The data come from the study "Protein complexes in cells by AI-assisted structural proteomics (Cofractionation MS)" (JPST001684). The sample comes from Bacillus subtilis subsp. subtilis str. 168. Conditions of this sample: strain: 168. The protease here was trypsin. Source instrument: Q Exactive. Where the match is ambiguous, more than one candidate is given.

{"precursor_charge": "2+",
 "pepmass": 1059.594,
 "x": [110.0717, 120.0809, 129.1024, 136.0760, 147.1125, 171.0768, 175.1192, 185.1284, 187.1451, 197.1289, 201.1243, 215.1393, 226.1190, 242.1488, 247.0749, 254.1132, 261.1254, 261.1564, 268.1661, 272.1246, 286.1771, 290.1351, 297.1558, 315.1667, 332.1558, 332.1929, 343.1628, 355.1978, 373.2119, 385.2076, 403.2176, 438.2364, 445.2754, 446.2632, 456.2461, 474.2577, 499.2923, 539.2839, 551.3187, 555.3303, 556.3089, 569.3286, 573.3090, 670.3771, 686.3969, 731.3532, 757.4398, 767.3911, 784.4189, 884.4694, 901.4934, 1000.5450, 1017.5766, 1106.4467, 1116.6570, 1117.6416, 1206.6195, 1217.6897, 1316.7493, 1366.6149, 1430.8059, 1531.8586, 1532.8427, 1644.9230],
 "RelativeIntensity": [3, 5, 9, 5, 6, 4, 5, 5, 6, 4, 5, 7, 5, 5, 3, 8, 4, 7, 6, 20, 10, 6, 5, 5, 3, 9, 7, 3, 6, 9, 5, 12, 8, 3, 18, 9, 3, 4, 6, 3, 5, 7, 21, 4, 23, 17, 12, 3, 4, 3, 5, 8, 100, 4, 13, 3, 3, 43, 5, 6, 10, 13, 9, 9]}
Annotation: y1 +K at 147.1125; y2 +N at 261.1564; y3 +A at 332.1929; y4 +I at 445.2754; y9 at 1017.5766; y10 +V at 1116.6570; y11 +T at 1217.6897; y12 +V at 1316.7493; y13 +N at 1430.8059; y14 +T at 1531.8586; y15 +L at 1644.9230; b3 +TST at 290.1351; b4 +I at 403.2176; b5 +A at 474.2577; b9 at 901.4934; y1-H2O at 129.1024; y3-NH3 at 315.1667; y5-NH3 at 556.3089; y9-NH3 at 1000.5450; b2-H2O at 171.0768; b3-H2O at 272.1246; b4-H2O at 385.2076; b5-H2O at 456.2461; b6-H2O at 569.3286; b7-H2O at 670.3771; b8-H2O at 784.4189; b9-NH3 at 884.4694; a5 at 446.2632; IA internal at 185.1284; TI-CO internal at 187.1451; VP internal at 197.1289; VT internal at 201.1243; TI internal at 215.1393; LQ internal at 242.1488; PY internal at 261.1254; TIA-H2O internal at 268.1661; TIA internal at 286.1771; Y immonium at 136.0760
Likeliest peptide: TSTIALTNVTVPYALQIANK [secure]
PTMs: none
Intensity explained: 69%
Bonds covered: 13 of 19
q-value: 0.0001
Source protein: Alanine dehydrogenase (ald, Q08352)
Position in protein: 307-326
Observed mass: 2117.173 Da